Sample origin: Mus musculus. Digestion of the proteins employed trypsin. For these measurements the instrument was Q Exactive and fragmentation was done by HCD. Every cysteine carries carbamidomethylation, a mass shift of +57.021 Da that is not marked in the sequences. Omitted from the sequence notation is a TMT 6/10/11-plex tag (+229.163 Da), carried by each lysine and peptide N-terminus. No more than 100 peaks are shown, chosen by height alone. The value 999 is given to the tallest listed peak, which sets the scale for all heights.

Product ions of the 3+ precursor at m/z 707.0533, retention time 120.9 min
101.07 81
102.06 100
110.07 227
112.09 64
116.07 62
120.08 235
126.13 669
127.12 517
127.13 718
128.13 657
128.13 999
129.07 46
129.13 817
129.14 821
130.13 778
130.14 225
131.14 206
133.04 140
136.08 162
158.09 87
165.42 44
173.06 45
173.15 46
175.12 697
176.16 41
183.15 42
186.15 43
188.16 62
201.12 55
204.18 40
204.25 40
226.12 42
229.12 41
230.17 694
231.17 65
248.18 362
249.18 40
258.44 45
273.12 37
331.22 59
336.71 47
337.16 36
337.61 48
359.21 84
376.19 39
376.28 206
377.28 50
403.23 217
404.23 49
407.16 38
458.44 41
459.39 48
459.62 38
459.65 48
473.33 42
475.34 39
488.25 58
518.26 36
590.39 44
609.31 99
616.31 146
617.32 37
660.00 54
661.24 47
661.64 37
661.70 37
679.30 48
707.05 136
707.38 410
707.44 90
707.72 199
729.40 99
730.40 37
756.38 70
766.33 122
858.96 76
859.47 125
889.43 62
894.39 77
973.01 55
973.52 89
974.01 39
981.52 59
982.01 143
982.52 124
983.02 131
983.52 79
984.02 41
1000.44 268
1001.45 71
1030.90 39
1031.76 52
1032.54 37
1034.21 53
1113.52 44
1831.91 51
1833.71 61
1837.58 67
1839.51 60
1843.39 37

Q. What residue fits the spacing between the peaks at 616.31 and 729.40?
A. Between the peaks lies a gap of 113.09, matching leucine or isoleucine (L/I), for which the residue mass is 113.08.

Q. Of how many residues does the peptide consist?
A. The peptide is 13 residues long.

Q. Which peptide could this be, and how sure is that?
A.
1. EEQICLLKEDLDR 99%

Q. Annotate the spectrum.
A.
m/z 101.07: imm(Q)
m/z 102.06: imm(E)
m/z 112.09: imm(R-NH3)
m/z 126.13: tag reporter
m/z 127.12: tag reporter
m/z 127.13: tag reporter
m/z 128.13: tag reporter
m/z 128.13: tag reporter
m/z 129.13: tag reporter
m/z 129.14: tag reporter
m/z 130.13: tag reporter
m/z 130.14: tag reporter
m/z 131.14: tag reporter
m/z 133.04: imm(C(cam))
m/z 158.09: y1-NH3
m/z 175.12: y1
m/z 230.17: tag ion
m/z 231.17: tag ion isotope
m/z 273.12: y2-NH3
m/z 331.22: a1
m/z 359.21: b1
m/z 403.23: y3
m/z 404.23: y3 isotope
m/z 488.25: b2
m/z 518.26: y4
m/z 616.31: b3
m/z 617.32: b3 isotope
m/z 707.05: precursor^3
m/z 729.40: b4
m/z 730.40: b4 isotope
m/z 858.96: b10^2
m/z 859.47: b10^2 isotope
m/z 889.43: b5